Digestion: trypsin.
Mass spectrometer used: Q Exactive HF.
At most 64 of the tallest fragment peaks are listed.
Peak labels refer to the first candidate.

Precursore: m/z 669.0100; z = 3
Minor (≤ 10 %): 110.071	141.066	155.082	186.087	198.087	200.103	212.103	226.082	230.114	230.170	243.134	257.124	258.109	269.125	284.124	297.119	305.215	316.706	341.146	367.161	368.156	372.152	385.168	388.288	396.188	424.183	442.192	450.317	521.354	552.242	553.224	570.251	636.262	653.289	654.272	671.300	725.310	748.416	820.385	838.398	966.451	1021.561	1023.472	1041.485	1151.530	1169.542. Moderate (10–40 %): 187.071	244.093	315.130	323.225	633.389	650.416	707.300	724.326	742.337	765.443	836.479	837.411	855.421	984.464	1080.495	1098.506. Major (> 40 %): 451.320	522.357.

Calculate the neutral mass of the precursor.
That works out to 2004.008 Da: (m/z − 1.00728) × 3.

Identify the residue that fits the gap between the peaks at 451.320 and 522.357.
The gap amounts to 71.037; the matching residue is alanine (A) at residue mass 71.037.

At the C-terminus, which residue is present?
K, that is, lysine.

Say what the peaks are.
451.320 y1 +K(tmtpro) | 522.357 y2 +A | 650.416 y3 +Q | 765.443 y4 +D | 836.479 y5 +A | 1021.561 y8 +GGA | 230.114 b2 +QT | 570.251 b6 | 671.300 b7 +T | 742.337 b8 +A | 855.421 b9 +L | 984.464 b10 +E | 1041.485 b11 +G | 1098.506 b12 +G | 1169.542 b13 +A | 633.389 y3-NH3 | 748.416 y4-NH3 | 212.103 b2-H2O | 269.125 b3-H2O | 367.161 b4-NH3 | 424.183 b5-NH3 | 552.242 b6-H2O | 553.224 b6-NH3 | 653.289 b7-H2O | 654.272 b7-NH3 | 724.326 b8-H2O | 725.310 b8-NH3 | 837.411 b9-H2O | 838.398 b9-NH3 | 966.451 b10-H2O | 1023.472 b11-H2O | 1080.495 b12-H2O | 1151.530 b13-H2O | 155.082 internal GP | 186.087 internal GGA | 187.071 internal GE | 200.103 internal QA | 243.134 internal LE | 244.093 internal DQ | 257.124 internal GGAA | 258.109 internal AAD | 284.124 internal PGE | 315.130 internal ADQ | 341.146 internal GPGE | 305.215 tag ion

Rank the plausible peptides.
* QTGPGETALEGGAADQAK(tmtpro) | 99%

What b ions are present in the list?
b2, b6, b7, b8, b9, b10, b11, b12 and b13.